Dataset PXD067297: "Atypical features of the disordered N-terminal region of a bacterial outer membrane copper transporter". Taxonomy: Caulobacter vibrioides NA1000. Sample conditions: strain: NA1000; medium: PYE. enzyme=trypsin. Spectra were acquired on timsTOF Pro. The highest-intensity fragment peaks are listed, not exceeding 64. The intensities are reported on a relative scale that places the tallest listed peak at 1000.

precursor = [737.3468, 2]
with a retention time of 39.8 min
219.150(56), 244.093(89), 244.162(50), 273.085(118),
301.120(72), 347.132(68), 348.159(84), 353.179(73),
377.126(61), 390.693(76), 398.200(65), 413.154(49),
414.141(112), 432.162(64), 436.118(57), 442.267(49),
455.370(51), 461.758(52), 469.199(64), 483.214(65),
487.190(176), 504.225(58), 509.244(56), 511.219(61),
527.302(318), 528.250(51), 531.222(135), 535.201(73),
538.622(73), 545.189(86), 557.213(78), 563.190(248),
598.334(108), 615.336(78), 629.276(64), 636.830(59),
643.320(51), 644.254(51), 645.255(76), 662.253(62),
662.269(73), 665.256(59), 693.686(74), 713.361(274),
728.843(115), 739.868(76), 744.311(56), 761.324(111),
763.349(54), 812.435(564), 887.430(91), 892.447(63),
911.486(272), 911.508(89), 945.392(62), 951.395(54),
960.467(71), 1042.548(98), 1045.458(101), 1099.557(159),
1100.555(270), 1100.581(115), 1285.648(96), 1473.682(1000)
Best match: MGGEGMVVDAPWPK - 0.99
PTMs: none; Chemical formula: C65H100N16O19S2; Error: -0.1 ppm; Backbone bonds with an ion: 9 of 13; Protein's organism: Caulobacter vibrioides; Order taken from the database: M1-G2, G3-E4, P11-W12, P13-K14
Annotated peaks:
219.150(56) = n/a, 244.093(89) = internal GGE, 244.162(50) = y2, 273.085(118) = n/a,
301.120(72) = n/a, 347.132(68) = n/a, 348.159(84) = n/a, 353.179(73) = n/a,
377.126(61) = n/a, 390.693(76) = n/a, 398.200(65) = y7-NH3^2, 413.154(49) = n/a,
414.141(112) = b5-H2O, 432.162(64) = b5, 436.118(57) = n/a, 442.267(49) = n/a,
455.370(51) = n/a, 461.758(52) = n/a, 469.199(64) = n/a, 483.214(65) = n/a,
487.190(176) = n/a, 504.225(58) = n/a, 509.244(56) = n/a, 511.219(61) = n/a,
527.302(318) = y4, 528.250(51) = n/a, 531.222(135) = n/a, 535.201(73) = a6,
538.622(73) = n/a, 545.189(86) = b6-H2O, 557.213(78) = n/a, 563.190(248) = b6,
598.334(108) = y5, 615.336(78) = n/a, 629.276(64) = n/a, 636.830(59) = n/a,
643.320(51) = y12^2, 644.254(51) = b7-H2O, 645.255(76) = n/a, 662.253(62) = n/a,
662.269(73) = b7, 665.256(59) = n/a, 693.686(74) = n/a, 713.361(274) = y6,
728.843(115) = parent-NH3^2, 739.868(76) = n/a, 744.311(56) = n/a, 761.324(111) = b8,
763.349(54) = n/a, 812.435(564) = y7, 887.430(91) = n/a, 892.447(63) = n/a,
911.486(272) = n/a, 911.508(89) = y8, 945.392(62) = n/a, 951.395(54) = n/a,
960.467(71) = n/a, 1042.548(98) = y9, 1045.458(101) = n/a, 1099.557(159) = y10,
1100.555(270) = n/a, 1100.581(115) = n/a, 1285.648(96) = y12, 1473.682(1000) = n/a